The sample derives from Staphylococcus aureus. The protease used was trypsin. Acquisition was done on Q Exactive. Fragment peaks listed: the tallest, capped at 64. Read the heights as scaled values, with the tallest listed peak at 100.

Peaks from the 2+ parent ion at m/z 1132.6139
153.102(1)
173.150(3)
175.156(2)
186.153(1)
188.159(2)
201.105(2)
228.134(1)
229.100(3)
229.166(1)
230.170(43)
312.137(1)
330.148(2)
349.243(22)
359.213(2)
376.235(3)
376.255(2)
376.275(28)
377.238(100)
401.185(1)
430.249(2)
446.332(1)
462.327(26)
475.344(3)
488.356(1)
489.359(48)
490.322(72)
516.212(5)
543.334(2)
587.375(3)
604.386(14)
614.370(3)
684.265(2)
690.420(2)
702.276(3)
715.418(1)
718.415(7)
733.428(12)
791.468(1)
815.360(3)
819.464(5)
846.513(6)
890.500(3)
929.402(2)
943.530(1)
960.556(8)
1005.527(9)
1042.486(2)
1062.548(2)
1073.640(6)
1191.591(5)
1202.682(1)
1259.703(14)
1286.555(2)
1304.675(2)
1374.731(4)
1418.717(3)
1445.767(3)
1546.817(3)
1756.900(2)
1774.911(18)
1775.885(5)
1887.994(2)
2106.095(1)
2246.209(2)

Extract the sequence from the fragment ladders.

A precursor at m/z 1132.6139 with charge 2+ means a neutral mass of 2263.213 Da.

The y series is read from the C-terminus and starts from water plus a proton (19.018):
y1 376.275: +357.257 = K(+229.16)
y2 489.359: +113.084 = L/I
y3 604.386: +115.027 = D
y4 733.428: +129.042 = E
y5 846.513: +113.085 = L/I
y6 960.556: +114.043 = N
y7 1073.640: +113.084 = L/I
y8 1202.682: +129.042 = E
y9 1259.703: +57.021 = G
y10 1374.731: +115.028 = D
y11 1445.767: +71.036 = A
y12 1546.817: +101.050 = T
y14 1774.911: +228.094 = possibly D + L/I, or E + V, or M + P, or N + N (order not shown)
y15 1887.994: +113.083 = L/I
Beyond the last y ion, up to the whole peptide (MH+): 376.23 = F with the terminal +229.16

b series, reading in from the N-terminus, initial value a proton (1.007):
b1 377.238: +376.231 = F with the terminal +229.16
b2 490.322: +113.084 = L/I
b3 587.375: +97.053 = P
b4 718.415: +131.040 = M
b5 819.464: +101.049 = T
b6 890.500: +71.036 = A
b7 1005.527: +115.027 = D
b8 1062.548: +57.021 = G
b9 1191.591: +129.043 = E
b10 1304.675: +113.084 = L/I
b11 1418.717: +114.042 = N
b? 1775.885: +357.168 = an unresolved gap
From the final b ion to the full peptide (MH+, water subtracted): 470.32 = possibly K(+229.16) + L/I (order not shown)

[TMT6plex]-FIPMTADGELNIEDIK[TMT6plex] is the matched peptide, and its calculated mass is 2263.218 Da. These steps cannot tell L from I.

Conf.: 99%
Annotation: 201.105 is int. PM-CO, 228.134 is int. LN, 229.100 is int. PM, 230.170 is whole tag, 312.137 is int. PMT-H2O, 330.148 is int. PMT, 349.243 is a1, 376.275 is y1, 377.238 is b1, 401.185 is int. PMTA, 462.327 is a2, 489.359 is y2, 490.322 is b2, 516.212 is int. PMTAD, 587.375 is b3, 604.386 is y3, 690.420 is a4, 715.418 is y4-H2O, 718.415 is b4, 733.428 is y4, 791.468 is a5, 819.464 is b5, 846.513 is y5, 890.500 is b6, 943.530 is y6-NH3, 960.556 is y6, 1005.527 is b7, 1062.548 is b8, 1073.640 is y7, 1191.591 is b9, 1202.682 is y8, 1259.703 is y9, 1304.675 is b10, 1374.731 is y10, 1418.717 is b11, 1445.767 is y11, 1546.817 is y12, 1756.900 is y14-H2O, 1774.911 is y14, 1775.885 is b14, 1887.994 is y15